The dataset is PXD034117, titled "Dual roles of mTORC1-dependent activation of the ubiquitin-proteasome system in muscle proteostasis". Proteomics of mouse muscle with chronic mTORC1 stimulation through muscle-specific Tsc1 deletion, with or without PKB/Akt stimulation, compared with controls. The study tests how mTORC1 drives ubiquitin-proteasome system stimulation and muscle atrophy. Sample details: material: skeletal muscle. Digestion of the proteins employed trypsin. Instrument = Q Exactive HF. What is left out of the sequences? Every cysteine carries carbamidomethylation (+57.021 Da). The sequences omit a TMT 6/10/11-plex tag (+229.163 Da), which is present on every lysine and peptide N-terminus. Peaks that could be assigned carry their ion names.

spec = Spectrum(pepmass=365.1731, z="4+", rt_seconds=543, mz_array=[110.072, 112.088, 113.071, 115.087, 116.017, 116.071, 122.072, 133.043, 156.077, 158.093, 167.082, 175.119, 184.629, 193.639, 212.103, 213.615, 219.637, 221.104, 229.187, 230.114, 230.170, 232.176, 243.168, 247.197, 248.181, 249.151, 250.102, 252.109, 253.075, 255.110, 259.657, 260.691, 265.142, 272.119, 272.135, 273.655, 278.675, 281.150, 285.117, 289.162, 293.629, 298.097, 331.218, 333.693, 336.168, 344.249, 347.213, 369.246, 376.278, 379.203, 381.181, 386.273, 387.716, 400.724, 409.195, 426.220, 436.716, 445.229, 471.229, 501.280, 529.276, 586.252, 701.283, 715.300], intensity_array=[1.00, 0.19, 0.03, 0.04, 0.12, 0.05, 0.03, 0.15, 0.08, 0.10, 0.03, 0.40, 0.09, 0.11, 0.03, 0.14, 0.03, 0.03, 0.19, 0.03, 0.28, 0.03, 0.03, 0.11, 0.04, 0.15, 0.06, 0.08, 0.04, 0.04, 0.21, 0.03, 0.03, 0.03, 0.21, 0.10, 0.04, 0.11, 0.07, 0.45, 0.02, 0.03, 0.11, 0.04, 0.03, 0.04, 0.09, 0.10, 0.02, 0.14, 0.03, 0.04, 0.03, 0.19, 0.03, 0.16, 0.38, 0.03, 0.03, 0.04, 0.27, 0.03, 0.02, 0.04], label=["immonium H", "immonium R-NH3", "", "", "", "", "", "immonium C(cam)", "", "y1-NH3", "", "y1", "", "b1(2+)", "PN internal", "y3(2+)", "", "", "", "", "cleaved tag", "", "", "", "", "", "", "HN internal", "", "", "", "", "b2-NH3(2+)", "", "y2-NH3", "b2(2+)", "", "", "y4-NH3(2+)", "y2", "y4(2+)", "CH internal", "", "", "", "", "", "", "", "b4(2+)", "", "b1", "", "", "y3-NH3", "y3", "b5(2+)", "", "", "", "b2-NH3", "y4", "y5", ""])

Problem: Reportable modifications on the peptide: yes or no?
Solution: No reportable modification.

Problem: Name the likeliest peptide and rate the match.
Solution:
1. RCPNDCHNR (99%)

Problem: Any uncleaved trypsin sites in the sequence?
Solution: Uncut after R1; total 1.

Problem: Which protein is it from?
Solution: Tenascin (Tnc, Q80YX1), residues 438 to 446.

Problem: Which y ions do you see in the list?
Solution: y1, y2, y3, y4 and y5.

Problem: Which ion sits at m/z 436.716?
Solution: Identity of m/z 436.716: b5(2+) - the first 5 residues (RCPND), charge 2+.